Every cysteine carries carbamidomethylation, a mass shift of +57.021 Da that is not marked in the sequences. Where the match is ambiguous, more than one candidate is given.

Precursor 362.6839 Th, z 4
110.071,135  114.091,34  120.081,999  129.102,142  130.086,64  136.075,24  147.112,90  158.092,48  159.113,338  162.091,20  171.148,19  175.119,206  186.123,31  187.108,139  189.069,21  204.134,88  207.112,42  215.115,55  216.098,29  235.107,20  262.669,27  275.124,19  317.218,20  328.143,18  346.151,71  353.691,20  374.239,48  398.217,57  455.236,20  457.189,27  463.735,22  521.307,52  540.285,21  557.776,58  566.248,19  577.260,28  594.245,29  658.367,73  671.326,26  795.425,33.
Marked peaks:
| m/z | ion |
|---|---|
| 147.112 | y1 +K |
| 204.134 | y2 +G |
| 317.218 | y3 +L |
| 159.113 | y3 2+ |
| 374.239 | y4 +G |
| 521.307 | y5 +F |
| 658.367 | y6 +H |
| 795.425 | y7 +H |
| 398.217 | y7 2+ |
| 463.735 | y8 2+ +M |
| 557.776 | y10 2+ +ST |
| 235.107 | b2 +FS |
| 129.102 | y1-H2O |
| 130.086 | y1-NH3 |
| 186.123 | y2-H2O |
| 187.108 | y2-NH3 |
| 207.112 | a2 |
| 275.124 | internal HH |
| 455.236 | internal HFGL |
| 457.189 | internal STMH |
| 110.071 | imm(H) |
| 120.081 | imm(F) |
Matches:
* FSVSTMHHFGLGK [99%]
Modified residues: none | Formula: C66H98N18O17S | Error: -0.9 ppm | Bond coverage: 10 of 12 | Protein's organism: Mus musculus | Neutral mass: 1446.706 Da

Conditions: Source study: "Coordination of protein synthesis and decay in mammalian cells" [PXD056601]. Sample source (organism): Mus musculus. Digest: trypsin. Instrument: Orbitrap Exploris 480, HCD.